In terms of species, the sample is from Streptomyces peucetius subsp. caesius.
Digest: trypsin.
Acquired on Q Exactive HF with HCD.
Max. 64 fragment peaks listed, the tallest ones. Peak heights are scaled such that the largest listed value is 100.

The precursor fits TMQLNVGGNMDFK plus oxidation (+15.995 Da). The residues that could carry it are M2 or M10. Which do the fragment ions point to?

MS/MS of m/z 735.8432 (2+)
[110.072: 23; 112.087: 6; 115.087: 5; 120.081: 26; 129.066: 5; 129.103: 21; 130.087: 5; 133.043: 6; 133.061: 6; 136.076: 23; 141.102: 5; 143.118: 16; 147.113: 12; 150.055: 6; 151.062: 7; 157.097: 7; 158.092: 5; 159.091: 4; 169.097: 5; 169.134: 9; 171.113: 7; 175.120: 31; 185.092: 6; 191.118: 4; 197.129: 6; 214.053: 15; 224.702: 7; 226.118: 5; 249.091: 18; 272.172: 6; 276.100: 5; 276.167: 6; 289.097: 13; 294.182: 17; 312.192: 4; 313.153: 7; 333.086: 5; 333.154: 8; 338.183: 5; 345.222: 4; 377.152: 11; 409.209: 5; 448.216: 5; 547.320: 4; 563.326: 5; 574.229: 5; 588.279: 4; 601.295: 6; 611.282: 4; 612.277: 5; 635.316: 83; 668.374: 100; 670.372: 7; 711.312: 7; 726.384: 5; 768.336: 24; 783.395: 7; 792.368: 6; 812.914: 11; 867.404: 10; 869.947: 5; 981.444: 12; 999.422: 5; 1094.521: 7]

The modification lies on M2, hence TM(+15.99)QLNVGGNMDFK. Modification at M2 explains b2 at 249.091, y7 at 768.336 and y9 at 981.444; modification at M10 does not.

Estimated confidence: 99%
Assigned peaks:
ion	m/z
imm(F)	120.08
y1-18	129.10
y1-17	130.09
y1	147.11
b2-64	185.09
b2	249.09
y2	294.18
b3-64	313.15
b3	377.15
y3	409.21
y6	711.31
y7	768.34
y8	867.40
y9	981.44
y10	1094.52